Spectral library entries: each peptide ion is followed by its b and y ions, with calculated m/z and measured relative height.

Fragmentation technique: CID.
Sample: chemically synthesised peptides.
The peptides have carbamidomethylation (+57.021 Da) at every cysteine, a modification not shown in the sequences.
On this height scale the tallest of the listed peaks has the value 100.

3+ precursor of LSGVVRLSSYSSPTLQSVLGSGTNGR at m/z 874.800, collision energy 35
BEGIN PEAKS
  324.66 [1] y7++
  346.18 [5] y3
  357.21 [3] b4
  381.20 [5] y8++
  430.73 [2] y9++
  447.23 [6] y4
  456.28 [6] b5
  474.25 [2] y10++
  504.25 [22] y5
  531.80 [2] b10++
  538.28 [3] y11++
  575.32 [2] b11++
  591.28 [30] y6
  594.82 [2] y12++
  612.38 [3] b6
  618.83 [6] b12++
  645.34 [1] y13++
  648.31 [100] y7
  667.36 [3] b13++
  693.87 [18] y14++
  717.88 [7] b14++
  725.47 [6] b7
  737.39 [22] y15++
  761.39 [81] y8
  774.43 [11] b15++
  780.90 [11] y16++
  812.50 [8] b8
  838.45 [30] b16++
  860.46 [27] y9
  862.43 [5] y17++
  881.97 [1] b17++
  899.53 [12] b9
  905.95 [5] y18++
  931.50 [39] b18++
  947.49 [20] y10
  949.47 [11] y19++
  988.05 [28] b19++
  1006.01 [50] y20++
  1016.56 [28] b20++
  1060.07 [8] b21++
  1062.59 [17] b10
  1075.55 [26] y11
  1084.06 [7] y21++
  1133.59 [5] y22++
  1139.11 [12] b23++
  1149.63 [7] b11
  1183.13 [6] y23++
  1188.63 [8] y12
  1211.64 [2] y24++
  1224.64 [4] b25++
  1236.66 [18] b12
  1289.68 [2] y13
  1333.71 [1] b13
  1386.73 [5] y14
  1434.76 [1] b14
  1473.77 [2] y15
  1547.84 [3] b15
  1675.90 [1] b16
END PEAKS

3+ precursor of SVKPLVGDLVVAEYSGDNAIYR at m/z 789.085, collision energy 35
BEGIN PEAKS
  315.20 [4] b3
  338.18 [43] y2
  412.26 [1] b4
  448.22 [2] y8++
  451.27 [26] y3
  455.27 [2] b9++
  504.81 [10] b10++
  522.30 [15] y4
  525.34 [2] b5
  529.75 [15] y9++
  554.34 [8] b11++
  589.86 [8] b12++
  594.27 [5] y10++
  624.41 [13] b6
  629.79 [13] y11++
  636.35 [21] y5
  654.38 [20] b13++
  679.32 [21] y12++
  681.43 [8] b7
  728.86 [14] y13++
  735.91 [35] b14++
  751.37 [36] y6
  779.43 [50] b15++
  796.46 [5] b8
  807.94 [5] b16++
  808.39 [100] y7
  842.91 [4] y15++
  865.45 [29] b17++
  871.42 [2] y16++
  895.43 [71] y8
  909.54 [11] b9
  920.96 [4] y17++
  922.48 [24] b18++
  957.99 [40] b19++
  1008.61 [19] b10
  1014.54 [98] b20++
  1026.03 [4] y19++
  1058.49 [46] y9
  1090.07 [6] y20++
  1096.07 [52] b21++
  1107.68 [17] b11
  1178.71 [8] b12
  1187.53 [20] y10
  1258.57 [13] y11
  1307.76 [8] b13
  1357.64 [6] y12
END PEAKS

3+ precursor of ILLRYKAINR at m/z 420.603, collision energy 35
BEGIN PEAKS
  227.18 [4] b2
  289.16 [3] y2
  382.72 [6] y6++
  394.26 [2] b6++
  402.25 [5] y3
  429.78 [3] b7++
  460.77 [3] y7++
  473.28 [11] y4
  517.32 [100] y8++
  573.86 [28] y9++
  787.52 [2] b6
END PEAKS

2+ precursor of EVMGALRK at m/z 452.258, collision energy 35
BEGIN PEAKS
  229.12 [31] b2
  338.20 [77] y6++
  387.74 [31] y7++
  416.30 [23] y3
  487.34 [8] y4
  544.36 [69] y5
  675.40 [100] y6
  757.40 [15] b7
END PEAKS

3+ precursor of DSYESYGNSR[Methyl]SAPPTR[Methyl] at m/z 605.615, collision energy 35
BEGIN PEAKS
  189.13 [3] y1
  203.07 [2] b2
  242.65 [7] y4++
  366.13 [5] b3
  387.24 [2] y3
  406.74 [3] y7++
  450.26 [10] y8++
  484.29 [74] y4
  495.17 [18] b4
  507.28 [7] y9++
  535.79 [48] y10++
  555.32 [7] y5
  582.20 [10] b5
  587.24 [35] b10++
  617.32 [40] y11++
  630.76 [10] b11++
  642.36 [21] y6
  660.84 [100] y12++
  666.28 [57] b12++
  725.36 [68] y13++
  745.27 [5] b6
  802.29 [2] b7
  806.89 [35] y14++
  850.41 [2] y15++
  916.33 [5] b8
  1331.55 [3] b12
END PEAKS

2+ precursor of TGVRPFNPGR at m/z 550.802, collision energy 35
BEGIN PEAKS
  175.12 [9] y1
  258.14 [3] b3
  329.19 [12] y3
  329.69 [2] b6++
  344.18 [3] y6++
  386.71 [6] b7++
  414.25 [31] b4
  422.23 [3] y7++
  443.24 [5] y4
  463.75 [9] b9++
  471.77 [5] y8++
  500.28 [6] y9++
  511.30 [3] b5
  590.30 [3] y5
  658.37 [7] b6
  687.36 [100] y6
  772.41 [52] b7
  926.48 [27] b9
END PEAKS

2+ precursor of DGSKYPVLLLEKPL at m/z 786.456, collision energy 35
BEGIN PEAKS
  229.15 [14] y2
  357.25 [10] y3
  388.18 [9] b4
  430.73 [2] b8++
  462.81 [3] y8++
  486.29 [7] y4
  487.27 [9] b9++
  511.34 [1] y9++
  543.81 [5] b10++
  551.25 [39] b5
  592.87 [3] y10++
  599.38 [26] y5
  608.33 [2] b11++
  648.30 [2] b6
  656.92 [19] y11++
  672.38 [4] b12++
  700.43 [7] y12++
  712.46 [20] y6
  720.91 [19] b13++
  728.94 [100] y13++
  747.37 [15] b7
  825.54 [11] y7
  860.45 [26] b8
  924.61 [2] y8
  973.54 [55] b9
  1021.67 [89] y9
  1086.62 [42] b10
  1184.73 [33] y10
  1215.66 [76] b11
  1343.76 [72] b12
END PEAKS

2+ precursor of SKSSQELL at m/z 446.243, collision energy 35
BEGIN PEAKS
  132.10 [12] y1
  216.13 [30] b2
  245.19 [11] y2
  303.17 [2] b3
  324.15 [3] b6++
  374.23 [13] y3
  380.70 [59] b7++
  390.20 [6] b4
  502.29 [4] y4
  518.26 [22] b5
  589.32 [1] y5
  647.30 [27] b6
  676.35 [31] y6
  760.38 [100] b7
END PEAKS

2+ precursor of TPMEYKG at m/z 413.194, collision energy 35
BEGIN PEAKS
  199.11 [11] b2
  204.13 [2] y2
  314.14 [15] y5++
  330.15 [3] b3
  362.67 [100] y6++
  367.20 [19] y3
  375.68 [10] b6++
  459.19 [8] b4
  496.24 [14] y4
  622.25 [7] b5
  627.28 [36] y5
  724.33 [8] y6
END PEAKS

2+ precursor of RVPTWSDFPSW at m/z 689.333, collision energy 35
BEGIN PEAKS
  205.10 [10] y1
  256.18 [8] b2
  292.13 [21] y2
  353.23 [3] b3
  389.18 [74] y3
  454.28 [8] b4
  495.25 [2] b8++
  536.25 [21] y4
  543.77 [19] b9++
  587.29 [36] b10++
  640.36 [23] b5
  651.28 [14] y5
  727.39 [4] b6
  738.31 [7] y6
  842.42 [25] b7
  989.48 [100] b8
  1025.44 [4] y8
  1086.54 [12] b9
  1122.49 [27] y9
  1173.57 [63] b10
END PEAKS